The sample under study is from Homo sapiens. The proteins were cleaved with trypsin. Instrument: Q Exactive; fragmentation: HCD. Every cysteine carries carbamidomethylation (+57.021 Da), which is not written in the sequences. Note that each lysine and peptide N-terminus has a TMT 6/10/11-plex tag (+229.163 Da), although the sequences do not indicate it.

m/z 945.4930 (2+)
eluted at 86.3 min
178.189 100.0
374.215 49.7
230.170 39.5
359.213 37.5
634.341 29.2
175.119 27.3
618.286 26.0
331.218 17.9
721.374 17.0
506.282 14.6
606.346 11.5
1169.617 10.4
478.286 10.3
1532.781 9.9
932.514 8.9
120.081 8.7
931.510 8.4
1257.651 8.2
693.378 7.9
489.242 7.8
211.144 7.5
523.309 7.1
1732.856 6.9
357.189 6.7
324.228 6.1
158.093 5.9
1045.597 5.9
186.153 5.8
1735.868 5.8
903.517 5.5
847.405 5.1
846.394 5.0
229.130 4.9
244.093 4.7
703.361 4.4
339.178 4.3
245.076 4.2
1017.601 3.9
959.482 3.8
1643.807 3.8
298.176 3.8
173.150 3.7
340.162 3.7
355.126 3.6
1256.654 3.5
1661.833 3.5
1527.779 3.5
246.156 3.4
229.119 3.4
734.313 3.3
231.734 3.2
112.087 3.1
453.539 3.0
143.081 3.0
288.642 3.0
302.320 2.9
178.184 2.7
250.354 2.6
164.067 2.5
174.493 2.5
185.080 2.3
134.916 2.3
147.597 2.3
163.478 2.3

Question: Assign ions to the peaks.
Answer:
175.119: y1
246.156: y2
374.215: y3
489.242: y4
618.286: y5
846.394: y7
959.482: y8
1169.617: y10
1256.654: y11
359.213: b1
506.282: b2
634.341: b3
721.374: b4
931.510: b6
158.093: y1-17
229.130: y2-17
357.189: y3-17
703.361: b4-18
331.218: a1
478.286: a2
606.346: a3
693.378: a4
903.517: a6
211.144: internal-PL
229.119: internal-LD
244.093: internal-DQ
245.076: internal-DE
298.176: internal-SPL
324.228: internal-PLI
112.087: immonium R-17
120.081: immonium F
230.170: cleaved tag
847.405: y7 M+1
932.514: b6 M+1

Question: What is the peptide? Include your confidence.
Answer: EFQSPLILDEDQAR - firm